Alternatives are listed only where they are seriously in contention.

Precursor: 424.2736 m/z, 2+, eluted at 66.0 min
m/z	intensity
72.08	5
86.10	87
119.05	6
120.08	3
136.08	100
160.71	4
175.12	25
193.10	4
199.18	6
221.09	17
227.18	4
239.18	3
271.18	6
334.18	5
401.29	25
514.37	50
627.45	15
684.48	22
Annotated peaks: 136.08 is immonium Y; 86.10 is immonium L/I; 514.37 is y4; 175.12 is y1; 401.29 is y3; 684.48 is y6; 221.09 is b2; 627.45 is y5; 271.18 is y2-NH3; 199.18 is internal IL-CO; 334.18 is b3; 227.18 is internal IL; 193.10 is a2
Peptide: YGILILR [99%]
Formula: C41H70N10O9; Calculated monoisotopic mass: 846.5327 Da; Precursor mass error: -0.1 ppm; Explained intensity: 94%; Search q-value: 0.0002

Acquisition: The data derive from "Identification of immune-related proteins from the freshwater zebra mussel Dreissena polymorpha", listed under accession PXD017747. Organism(s): Dreissena polymorpha. Hemolymph centrifuged into hemocytes (Tri-reagent extraction) and plasma (acetone precipitation); short SDS-PAGE migration, single band, trypsin digestion; nanoLC C18 90 min gradient, Q Exactive HF data-dependent Top20, spectral counting. Protein digestion was performed with trypsin. Instrument used: Q Exactive HF.